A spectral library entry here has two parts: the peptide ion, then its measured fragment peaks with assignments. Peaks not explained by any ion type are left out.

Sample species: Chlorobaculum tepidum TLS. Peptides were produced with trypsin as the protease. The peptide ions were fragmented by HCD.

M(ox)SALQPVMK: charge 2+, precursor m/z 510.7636
[235.074] 260 "b2"
[260.140] 157 "y2-H2O"
[278.153] 195 "y2"
[288.102] 119 "b3-H2O"
[306.111] 252 "b3"
[474.274] 999 "y4"
[585.309] 181 "y5-NH3"
[715.417] 193 "y6"
[786.453] 213 "y7"
Confidence: almost certain

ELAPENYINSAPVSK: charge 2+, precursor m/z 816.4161
[215.139] 681 "a2"
[216.134] 102 "y2-H2O"
[225.123] 94 "b2-H2O"
[234.144] 459 "y2"
[243.134] 320 "b2"
[284.160] 110 "int(PVS)"
[341.145] 500 "int(PEN)"
[430.266] 999 "y4"
[501.302] 159 "y5"
[504.208] 275 "int(PENY)"
[588.333] 204 "y6"
[659.834] 199 "y12^2+"
[702.378] 491 "y7"
[978.523] 237 "y9"
[1092.565] 259 "y10"
[1221.610] 170 "y11"
[1318.664] 263 "y12"
Confidence: almost certain